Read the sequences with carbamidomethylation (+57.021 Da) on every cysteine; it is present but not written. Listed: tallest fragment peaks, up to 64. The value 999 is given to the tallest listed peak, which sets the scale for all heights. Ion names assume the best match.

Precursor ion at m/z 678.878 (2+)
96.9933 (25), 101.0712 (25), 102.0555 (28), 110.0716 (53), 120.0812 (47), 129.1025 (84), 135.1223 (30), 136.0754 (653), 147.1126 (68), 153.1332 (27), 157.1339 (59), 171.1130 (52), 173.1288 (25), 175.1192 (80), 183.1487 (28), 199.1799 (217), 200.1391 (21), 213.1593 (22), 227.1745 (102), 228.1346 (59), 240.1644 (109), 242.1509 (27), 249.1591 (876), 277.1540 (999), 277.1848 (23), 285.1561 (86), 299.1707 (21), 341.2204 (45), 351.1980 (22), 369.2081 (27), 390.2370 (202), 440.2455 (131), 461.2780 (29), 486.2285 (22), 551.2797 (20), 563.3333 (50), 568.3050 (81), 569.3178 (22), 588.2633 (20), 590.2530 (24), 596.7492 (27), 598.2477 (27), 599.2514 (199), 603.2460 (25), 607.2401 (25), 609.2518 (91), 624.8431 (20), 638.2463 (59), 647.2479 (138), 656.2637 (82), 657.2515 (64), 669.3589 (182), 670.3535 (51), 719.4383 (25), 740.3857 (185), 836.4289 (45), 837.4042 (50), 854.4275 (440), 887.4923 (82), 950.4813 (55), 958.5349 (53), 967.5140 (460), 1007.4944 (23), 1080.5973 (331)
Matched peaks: y1 153.1332 | y2 240.1644 | y3 369.2081 | y4 440.2455 | y5 568.3050 | y6 669.3589 | y7 740.3857 | y8 854.4275 | y9 967.5140 | y10 1080.5973 | b2 277.1540 | b3 390.2370 | y1-H2O 135.1223 | y3-H2O 351.1980 | y5-NH3 551.2797 | y8-H2O 836.4289 | y8-NH3 837.4042 | y9-NH3 950.4813 | a2 249.1591 | precursor-NH3²⁺ 670.3535 | internal-LI-CO 199.1799 | internal-LN-CO 200.1391 | internal-LI 227.1745 | internal-LN 228.1346 | internal-LNA 299.1707 | internal-ILN 341.2204 | immonium Q 101.0712 | immonium E 102.0555 | immonium Y 136.0754
Proposed sequence: YLILNATQAESK(+6)
Certainty: very strong
Not ruled out: -
Modifications: a heavy SILAC label on K12 | Formula: C54[13C]6H99N15O20 | Theoretical neutral mass: 1355.7392 Da | Bond coverage: 10 of 11 | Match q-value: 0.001 | Species: Mus musculus | Precursor neutral mass: 1355.741 Da | Residues whose order the peaks leave open: Y1-L2

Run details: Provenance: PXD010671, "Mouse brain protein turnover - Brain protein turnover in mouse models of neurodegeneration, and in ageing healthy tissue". Sample: Mus musculus. Recorded for this sample: medium: heavy lysine (13C6-lysine) diet. Proteins were proteolysed with trypsin. MS instrument: Q Exactive | fragmentation: HCD.